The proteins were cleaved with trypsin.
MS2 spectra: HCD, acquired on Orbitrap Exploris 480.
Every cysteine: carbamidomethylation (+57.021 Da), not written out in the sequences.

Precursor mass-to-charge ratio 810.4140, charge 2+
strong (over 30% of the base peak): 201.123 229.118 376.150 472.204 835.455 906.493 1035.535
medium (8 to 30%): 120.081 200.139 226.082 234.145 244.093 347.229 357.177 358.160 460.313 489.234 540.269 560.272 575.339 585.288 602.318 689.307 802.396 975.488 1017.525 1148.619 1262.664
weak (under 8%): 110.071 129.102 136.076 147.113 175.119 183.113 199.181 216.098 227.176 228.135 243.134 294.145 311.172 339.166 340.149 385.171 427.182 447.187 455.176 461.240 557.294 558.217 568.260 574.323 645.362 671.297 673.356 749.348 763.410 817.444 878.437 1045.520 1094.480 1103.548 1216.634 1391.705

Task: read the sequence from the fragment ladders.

Neutral precursor mass: 1618.813 Da, from m/z 810.4140 at charge 2+.

y ladder from the C-terminus, baseline water + proton = 19.018:
y1 147.113: +128.095 = K
y2 234.145: +87.032 = S
y3 347.229: +113.084 = L/I
y4 460.313: +113.084 = L/I
y5 575.339: +115.026 = D
y7 835.455: +260.116 = maybe L/I + M(+15.99), or P + Y; order not shown
y8 906.493: +71.038 = A
y9 1035.535: +129.042 = E
y10 1148.619: +113.084 = L/I
y11 1262.664: +114.045 = N
y12 1391.705: +129.041 = E
From the last y ion to the intact peptide (MH+): 228.12 = maybe D + L/I, or E + V; order not shown

The b ladder begins at 1.007 (a proton) and is read from the N-terminus:
b2 229.118: +228.111 = maybe D + L/I, or E + V, or M + P; order not shown
b3 358.160: +129.042 = E
b4 472.204: +114.044 = N
b5 585.288: +113.084 = L/I

What the steps support is {228.111}ENLEA{260.116}DLLSK; they leave the rest open. Any L could be I.

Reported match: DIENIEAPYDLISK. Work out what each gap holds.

DI accounts for the 228.111 gap (calc. 228.111).
PY accounts for the 260.116 gap (calc. 260.116).
Peptide mass: 1618.809 Da (calculated).

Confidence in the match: 99%
Fragment ions:
| m/z | ion |
|---|---|
| 129.102 | y1-H2O |
| 136.076 | Y immonium |
| 147.113 | y1 |
| 199.181 | LI-CO internal |
| 200.139 | NI-CO internal |
| 201.123 | a2 |
| 216.098 | EN-CO internal |
| 226.082 | EN-H2O internal |
| 227.176 | LI internal |
| 228.135 | NI internal |
| 229.118 | b2 |
| 234.145 | y2 |
| 243.134 | IE internal |
| 244.093 | EN internal |
| 339.166 | IEN-H2O internal |
| 340.149 | b3-H2O |
| 347.229 | y3 |
| 357.177 | IEN internal |
| 358.160 | b3 |
| 376.150 | PYD internal |
| 447.187 | APYD internal |
| 455.176 | b4-NH3 |
| 460.313 | y4 |
| 472.204 | b4 |
| 489.234 | PYDL internal |
| 557.294 | a5 |
| 568.260 | b5-NH3 |
| 575.339 | y5 |
| 585.288 | b5 |
| 602.318 | PYDLI internal |
| 817.444 | y7-H2O |
| 835.455 | y7 |
| 906.493 | y8 |
| 1017.525 | y9-H2O |
| 1035.535 | y9 |
| 1148.619 | y10 |
| 1262.664 | y11 |
| 1391.705 | y12 |
Another precursor seems to contribute: KM(ox)GDTVTFESVIQPDALEFQR, charge 3, m/z 809.73; its peaks: y1 175.119, b7 749.348, y6 763.410, y7 878.437, y8 975.488, y9 1103.548, y10 1216.634